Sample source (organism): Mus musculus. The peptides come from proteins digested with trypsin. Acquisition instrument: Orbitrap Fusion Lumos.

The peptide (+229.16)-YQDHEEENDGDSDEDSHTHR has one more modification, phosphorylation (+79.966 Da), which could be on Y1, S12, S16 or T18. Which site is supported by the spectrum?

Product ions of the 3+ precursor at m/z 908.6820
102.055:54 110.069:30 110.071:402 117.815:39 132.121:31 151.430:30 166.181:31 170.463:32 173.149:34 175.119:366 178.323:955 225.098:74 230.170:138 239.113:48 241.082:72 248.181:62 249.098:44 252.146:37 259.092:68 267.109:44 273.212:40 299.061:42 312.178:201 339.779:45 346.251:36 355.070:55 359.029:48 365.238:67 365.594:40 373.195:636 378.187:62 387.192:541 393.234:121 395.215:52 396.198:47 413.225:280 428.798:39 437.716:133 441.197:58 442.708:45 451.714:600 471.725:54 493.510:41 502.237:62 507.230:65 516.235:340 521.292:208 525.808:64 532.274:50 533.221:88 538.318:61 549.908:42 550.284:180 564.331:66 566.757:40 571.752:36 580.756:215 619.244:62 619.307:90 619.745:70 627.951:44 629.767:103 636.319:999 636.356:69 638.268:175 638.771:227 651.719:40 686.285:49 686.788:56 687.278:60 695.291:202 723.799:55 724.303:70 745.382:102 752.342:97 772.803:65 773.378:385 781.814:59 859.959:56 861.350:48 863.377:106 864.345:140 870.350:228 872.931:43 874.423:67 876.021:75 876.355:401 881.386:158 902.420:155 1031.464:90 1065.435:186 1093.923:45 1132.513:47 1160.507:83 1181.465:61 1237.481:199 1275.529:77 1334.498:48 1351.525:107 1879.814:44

y7++ at 441.197, y6 at 752.342 and y7 at 881.386 can be matched with the modification on S12, but not with it on S16. There is a fit between y3 at 413.225, y4 at 550.284 and y7 at 881.386 and S12, and none between y3 at 413.225, y4 at 550.284 and y7 at 881.386 and T18. Ion evidence (b4++ at 387.192, b5++ at 451.714 and b3 at 636.319) fits S12, not Y1. (+229.16)-YQDHEEENDGDS(+79.97)DEDSHTHR, with S12 as the site.

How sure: fairly high, 90%
Alternative assignments: (+229.16)-YQDHEEEDNGDS(+79.97)DEDSHTHR (very low, 10%)
Assigned peaks (first sequence): {"b3": 636.319, "b5++": 451.714, "b4++": 387.192, "Imm-H": 110.071, "b4": 773.378, "y1": 175.119, "b6++": 516.235, "y3": 413.225, "b7++": 580.756, "b2": 521.292, "b9++": 695.291, "y2": 312.178, "y11-H3PO4": 1237.481, "y9-H3PO4": 1065.435, "y4": 550.284, "y7": 881.386, "b5": 902.420, "whole tag": 230.170, "b1": 393.234, "y7-H2O": 863.377, "a4": 745.382, "y6": 752.342, "y5-H2O": 619.307, "b6": 1031.464, "y9-H3PO4++": 533.221, "b7": 1160.507, "precursor-H3PO4+++": 876.021, "internal SH": 225.098, "internal EE-H2O": 241.082, "b10++ M+1": 724.303, "y11-H3PO4++ M+1": 619.745, "internal EE": 259.092, "a5": 874.423, "a1": 365.238, "b6-H2O++": 507.230, "b11-NH3++": 772.803, "b4-H2O++": 378.187, "y11-H3PO4++": 619.244, "y7++": 441.197, "b9-H2O++ M+1": 686.788, "b10++": 723.799, "Imm-E": 102.055, "y3-H2O": 395.215, "y4-H2O": 532.274, "b9-H2O++": 686.285, "internal HT": 239.113, "y3-NH3": 396.198, "a7": 1132.513, "b5-H2O++": 442.708, "internal HE": 267.109, "internal HE-H2O": 249.098, "b7-H2O++": 571.752}